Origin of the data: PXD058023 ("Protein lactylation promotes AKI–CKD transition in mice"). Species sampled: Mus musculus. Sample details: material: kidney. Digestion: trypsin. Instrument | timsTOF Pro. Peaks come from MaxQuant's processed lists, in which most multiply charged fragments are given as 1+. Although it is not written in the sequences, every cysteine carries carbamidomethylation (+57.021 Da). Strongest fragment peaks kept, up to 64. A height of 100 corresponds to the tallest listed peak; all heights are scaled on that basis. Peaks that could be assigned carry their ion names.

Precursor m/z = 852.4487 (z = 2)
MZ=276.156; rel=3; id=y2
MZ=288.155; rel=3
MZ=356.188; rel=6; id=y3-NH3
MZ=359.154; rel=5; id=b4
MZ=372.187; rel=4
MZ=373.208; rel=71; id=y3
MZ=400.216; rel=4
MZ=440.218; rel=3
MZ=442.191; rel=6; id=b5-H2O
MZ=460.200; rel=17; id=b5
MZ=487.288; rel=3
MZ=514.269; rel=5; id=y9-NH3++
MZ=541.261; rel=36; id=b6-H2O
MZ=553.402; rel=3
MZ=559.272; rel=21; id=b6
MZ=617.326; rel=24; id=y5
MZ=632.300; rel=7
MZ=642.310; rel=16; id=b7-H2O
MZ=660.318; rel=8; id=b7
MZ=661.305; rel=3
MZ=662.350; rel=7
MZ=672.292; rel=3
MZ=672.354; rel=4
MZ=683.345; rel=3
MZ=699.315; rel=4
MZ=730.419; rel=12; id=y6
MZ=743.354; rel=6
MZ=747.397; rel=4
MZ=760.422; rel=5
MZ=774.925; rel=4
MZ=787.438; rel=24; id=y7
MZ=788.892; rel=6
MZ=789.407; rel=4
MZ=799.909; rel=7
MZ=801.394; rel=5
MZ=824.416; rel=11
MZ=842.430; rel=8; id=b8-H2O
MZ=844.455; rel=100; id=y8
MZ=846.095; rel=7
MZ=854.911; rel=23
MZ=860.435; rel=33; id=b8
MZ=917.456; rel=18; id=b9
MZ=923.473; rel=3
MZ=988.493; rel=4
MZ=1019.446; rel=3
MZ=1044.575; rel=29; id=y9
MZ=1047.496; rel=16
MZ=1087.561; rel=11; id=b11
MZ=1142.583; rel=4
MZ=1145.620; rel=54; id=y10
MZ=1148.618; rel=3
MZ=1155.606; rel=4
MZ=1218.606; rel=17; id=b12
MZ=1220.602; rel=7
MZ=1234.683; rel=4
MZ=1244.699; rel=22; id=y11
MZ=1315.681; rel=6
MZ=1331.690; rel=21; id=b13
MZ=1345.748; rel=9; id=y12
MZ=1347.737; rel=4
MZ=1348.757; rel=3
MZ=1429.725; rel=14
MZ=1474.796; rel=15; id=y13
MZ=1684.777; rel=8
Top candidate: SAAETVTK(lac)GGIMLPEK
Conf.: more likely than not
Close rivals: none in contention